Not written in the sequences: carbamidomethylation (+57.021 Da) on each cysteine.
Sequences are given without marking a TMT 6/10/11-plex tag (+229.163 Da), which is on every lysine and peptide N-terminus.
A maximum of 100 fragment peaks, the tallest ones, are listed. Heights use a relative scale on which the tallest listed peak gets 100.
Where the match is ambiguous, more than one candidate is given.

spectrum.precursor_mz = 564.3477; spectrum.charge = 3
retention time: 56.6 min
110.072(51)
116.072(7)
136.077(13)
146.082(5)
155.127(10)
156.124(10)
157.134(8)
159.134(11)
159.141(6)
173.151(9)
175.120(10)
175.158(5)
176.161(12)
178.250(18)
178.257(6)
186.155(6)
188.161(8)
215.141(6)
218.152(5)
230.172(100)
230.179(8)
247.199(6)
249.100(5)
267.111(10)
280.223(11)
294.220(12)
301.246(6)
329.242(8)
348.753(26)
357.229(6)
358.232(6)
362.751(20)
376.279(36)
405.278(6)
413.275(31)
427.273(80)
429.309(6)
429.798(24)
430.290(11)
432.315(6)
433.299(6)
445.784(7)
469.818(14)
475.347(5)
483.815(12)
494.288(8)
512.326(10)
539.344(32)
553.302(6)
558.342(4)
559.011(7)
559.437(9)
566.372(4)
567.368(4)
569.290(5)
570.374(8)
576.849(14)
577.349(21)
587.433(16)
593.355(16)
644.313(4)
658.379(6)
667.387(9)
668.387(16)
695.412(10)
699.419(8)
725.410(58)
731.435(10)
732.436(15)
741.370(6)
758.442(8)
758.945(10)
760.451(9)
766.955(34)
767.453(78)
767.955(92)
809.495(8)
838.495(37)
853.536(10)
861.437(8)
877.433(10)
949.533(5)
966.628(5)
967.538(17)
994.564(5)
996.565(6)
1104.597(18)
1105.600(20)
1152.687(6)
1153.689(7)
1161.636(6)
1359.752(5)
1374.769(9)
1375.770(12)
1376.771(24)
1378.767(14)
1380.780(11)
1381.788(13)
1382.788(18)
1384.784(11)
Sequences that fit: {"KHEIGEYK": "confident"}
Monoisotopic mass: 1690.0022 Da
Intensity explained: 41%
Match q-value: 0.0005
Precursor neutral mass: 1690.021 Da
Residues whose order the peaks leave open: none
Assignments: 230.172 cleaved tag; 427.273 b3++; 725.410 y4; 110.072 imm(H); 838.495 y5; 376.279 y1; 539.344 y2; 362.751 b2++; 1105.600 y7 isotope; 1104.597 y7; 967.538 y6; 587.433 b1; 668.387 y3; 576.849 b6++; 136.077 imm(Y); 294.220 b1++; 483.815 b4++; 512.326 b5++; 853.536 b3; 559.437 a1; 1153.689 b6 isotope; 658.379 b7++; 1152.687 b6; 966.628 b4; 949.533 y6-H2O; 558.342 p-H2O+++

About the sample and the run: Taxon: Desulfitobacterium hafniense DCB-2. Cell pellets sonicated, SDS-solubilised, FASP digestion with Lys-C/trypsin, TMT10plex labelling, pooled, OFF-Gel fractionation into 12 fractions; nano RP C18 LC on Orbitrap Fusion Lumos, top-speed DDA with HCD. The proteins were cleaved with trypsin. The fragmentation method was HCD, and the measurements were made on Orbitrap Fusion Lumos.